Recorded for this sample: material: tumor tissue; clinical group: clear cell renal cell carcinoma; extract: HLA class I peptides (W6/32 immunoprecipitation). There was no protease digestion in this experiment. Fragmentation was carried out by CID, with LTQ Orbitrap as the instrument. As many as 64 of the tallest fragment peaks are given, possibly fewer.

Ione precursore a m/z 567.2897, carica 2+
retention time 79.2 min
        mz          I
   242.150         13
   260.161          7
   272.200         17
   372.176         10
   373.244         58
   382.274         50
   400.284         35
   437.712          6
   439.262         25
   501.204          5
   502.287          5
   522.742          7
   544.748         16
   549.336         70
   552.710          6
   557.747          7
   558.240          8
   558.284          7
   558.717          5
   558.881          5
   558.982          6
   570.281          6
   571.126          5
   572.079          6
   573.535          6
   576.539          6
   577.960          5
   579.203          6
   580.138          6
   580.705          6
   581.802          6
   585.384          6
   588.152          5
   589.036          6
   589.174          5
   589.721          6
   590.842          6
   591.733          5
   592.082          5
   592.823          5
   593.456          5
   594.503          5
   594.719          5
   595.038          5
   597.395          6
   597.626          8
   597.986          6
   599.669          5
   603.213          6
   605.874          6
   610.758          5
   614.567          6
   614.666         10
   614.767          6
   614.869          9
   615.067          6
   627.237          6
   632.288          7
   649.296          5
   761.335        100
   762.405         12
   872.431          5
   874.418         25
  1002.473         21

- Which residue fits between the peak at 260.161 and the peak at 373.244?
  Difference 113.083, in line with leucine or isoleucine (L/I) (residue mass 113.084).

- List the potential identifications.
  LEEPYEIQL [0.99]

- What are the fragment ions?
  [(242.150, "y2-H2O"), (260.161, "y2"), (372.176, "b3"), (373.244, "y3"), (502.287, "y4"), (558.284, "p-H2O++"), (632.288, "b5"), (761.335, "b6"), (762.405, "y6"), (874.418, "b7"), (1002.473, "b8")]

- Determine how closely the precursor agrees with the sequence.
  Theoretical m/z = 567.2899, thus error = -0.3 ppm.